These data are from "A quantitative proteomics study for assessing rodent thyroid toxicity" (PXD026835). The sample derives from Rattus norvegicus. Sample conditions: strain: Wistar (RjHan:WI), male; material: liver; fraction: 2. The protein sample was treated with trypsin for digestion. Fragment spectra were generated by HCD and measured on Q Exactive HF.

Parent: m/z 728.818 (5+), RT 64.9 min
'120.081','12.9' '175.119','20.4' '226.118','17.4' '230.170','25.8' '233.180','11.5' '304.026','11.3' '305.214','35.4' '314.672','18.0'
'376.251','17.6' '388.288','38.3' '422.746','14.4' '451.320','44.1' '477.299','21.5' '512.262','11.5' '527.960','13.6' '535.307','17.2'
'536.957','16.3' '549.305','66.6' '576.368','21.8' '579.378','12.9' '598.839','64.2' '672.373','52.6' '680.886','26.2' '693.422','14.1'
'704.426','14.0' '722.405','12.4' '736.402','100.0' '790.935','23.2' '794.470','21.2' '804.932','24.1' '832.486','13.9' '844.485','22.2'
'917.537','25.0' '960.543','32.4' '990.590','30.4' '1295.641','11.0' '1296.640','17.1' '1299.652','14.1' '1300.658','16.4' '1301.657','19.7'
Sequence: [TMTpro]-ATVQGAQHVFQHVVPQEGK[TMTpro]PVTNQK[TMTpro], very high, 99%
PTMs: a TMTpro tag on the N-terminus, a TMTpro tag on K19 and a TMTpro tag on K25 | Explained intensity: 69% | Backbone bonds with an ion: 17 of 24 | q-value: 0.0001 | Protein: Bleomycin hydrolase (Blmh, P70645) | Protein's organism: Rattus norvegicus | Measured neutral mass: 3639.054 Da
Peak assignments:
| m/z | ion |
|---|---|
| 736.40 | b11^2 |
| 549.31 | b8^2 |
| 598.84 | b9^2 |
| 672.37 | b10^2 |
| 451.32 | y1 |
| 305.21 | intact tag |
| 960.54 | b7 |
| 990.59 | y6 |
| 917.54 | y11^2 |
| 804.93 | b12^2 |
| 844.49 | PQEGK[TMTpro] internal |
| 576.37 | b3 |
| 477.30 | b2 |
| 794.47 | y4 |
| 376.25 | b1 |
| 226.12 | PQ internal |
| 536.96 | b12^3 |
| 693.42 | y3 |
| 704.43 | b4 |
| 832.49 | b6 |
| 120.08 | F immonium |
| 579.38 | y2 |
| 512.26 | QHVF internal |